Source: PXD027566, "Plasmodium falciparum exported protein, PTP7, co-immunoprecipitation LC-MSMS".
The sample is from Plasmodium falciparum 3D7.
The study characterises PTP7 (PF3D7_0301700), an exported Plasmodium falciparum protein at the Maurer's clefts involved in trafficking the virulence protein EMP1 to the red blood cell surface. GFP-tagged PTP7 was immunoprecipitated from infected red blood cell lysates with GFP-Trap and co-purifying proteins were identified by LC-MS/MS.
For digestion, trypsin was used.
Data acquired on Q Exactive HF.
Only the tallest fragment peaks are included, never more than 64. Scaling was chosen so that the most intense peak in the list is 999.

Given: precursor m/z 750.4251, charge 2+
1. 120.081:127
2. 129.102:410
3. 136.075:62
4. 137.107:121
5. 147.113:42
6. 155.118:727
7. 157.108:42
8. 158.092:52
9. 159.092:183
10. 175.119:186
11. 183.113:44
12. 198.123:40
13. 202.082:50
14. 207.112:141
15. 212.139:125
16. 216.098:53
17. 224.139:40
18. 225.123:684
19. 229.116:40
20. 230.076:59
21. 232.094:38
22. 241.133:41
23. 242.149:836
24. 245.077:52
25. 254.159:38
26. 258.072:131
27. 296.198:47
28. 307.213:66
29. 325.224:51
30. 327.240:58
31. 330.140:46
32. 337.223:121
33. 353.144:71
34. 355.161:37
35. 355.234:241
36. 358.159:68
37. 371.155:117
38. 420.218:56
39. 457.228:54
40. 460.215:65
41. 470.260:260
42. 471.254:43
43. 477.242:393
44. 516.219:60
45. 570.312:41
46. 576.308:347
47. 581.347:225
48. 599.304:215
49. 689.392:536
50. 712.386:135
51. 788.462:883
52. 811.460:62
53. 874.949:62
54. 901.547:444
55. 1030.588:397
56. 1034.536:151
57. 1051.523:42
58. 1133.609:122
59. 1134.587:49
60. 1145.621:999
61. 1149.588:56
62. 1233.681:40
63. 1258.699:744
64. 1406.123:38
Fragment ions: 157.108 = y1-18 | 158.092 = y1-17 | 175.119 = y1 | 202.082 = int. GGS | 224.139 = b2-18 | 225.123 = b2-17 | 229.116 = int. ID | 242.149 = b2 | 245.077 = int. DE | 327.240 = a3 | 337.223 = b3-18 | 355.234 = b3 | 358.159 = int. IDE | 420.218 = y4 | 457.228 = int. DEIV | 460.215 = y5-17 | 470.260 = b4 | 477.242 = y5 | 576.308 = y6 | 599.304 = b5 | 689.392 = y7 | 712.386 = b6 | 788.462 = y8 | 811.460 = b7 | 901.547 = y9 | 1030.588 = y10 | 1145.621 = y11 | 1258.699 = y12
Sequence: [Delta:H(2)C(2)]-SKIDEIVLVGGSTR
Estimated confidence: 75%
Other possibilities: other, 25%
Precursor neutral mass: 1498.836 Da